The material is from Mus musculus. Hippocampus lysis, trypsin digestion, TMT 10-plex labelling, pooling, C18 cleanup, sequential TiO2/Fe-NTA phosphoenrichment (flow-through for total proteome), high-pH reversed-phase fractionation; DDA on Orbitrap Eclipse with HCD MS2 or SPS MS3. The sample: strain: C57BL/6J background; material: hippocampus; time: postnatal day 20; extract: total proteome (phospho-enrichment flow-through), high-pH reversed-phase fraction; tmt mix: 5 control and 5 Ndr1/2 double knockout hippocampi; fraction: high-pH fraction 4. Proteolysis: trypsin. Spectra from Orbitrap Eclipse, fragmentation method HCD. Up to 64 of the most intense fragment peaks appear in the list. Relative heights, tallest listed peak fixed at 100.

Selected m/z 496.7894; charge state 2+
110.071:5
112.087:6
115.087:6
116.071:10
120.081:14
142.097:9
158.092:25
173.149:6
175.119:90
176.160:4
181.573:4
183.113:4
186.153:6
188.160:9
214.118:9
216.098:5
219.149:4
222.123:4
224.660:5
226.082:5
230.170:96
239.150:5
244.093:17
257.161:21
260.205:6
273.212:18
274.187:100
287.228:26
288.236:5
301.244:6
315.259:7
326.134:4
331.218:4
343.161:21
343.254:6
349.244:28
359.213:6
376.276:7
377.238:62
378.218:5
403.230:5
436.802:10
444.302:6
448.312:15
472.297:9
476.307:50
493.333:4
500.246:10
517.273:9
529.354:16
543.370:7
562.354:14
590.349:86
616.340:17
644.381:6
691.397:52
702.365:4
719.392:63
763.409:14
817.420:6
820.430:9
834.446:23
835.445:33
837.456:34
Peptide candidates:
- [+229.1629]-FVAGDVR, probability 0.75
Measured neutral mass: 991.564 Da
Peak identities:
| m/z | ion |
|---|---|
| 112.087 | imm. R-NH3 |
| 120.081 | imm. F |
| 158.092 | y(1)-NH3 |
| 175.119 | y(1) |
| 230.170 | intact tag |
| 244.093 | int(AGD) |
| 257.161 | y(2)-NH3 |
| 274.187 | y(2) |
| 343.161 | int(VAGD) |
| 349.244 | a(1) |
| 377.238 | b(1) |
| 448.312 | a(2) |
| 476.307 | b(2) |
| 500.246 | y(5)-NH3 |
| 517.273 | y(5) |
| 616.340 | y(6) |
| 691.397 | a(5) |
| 719.392 | b(5) |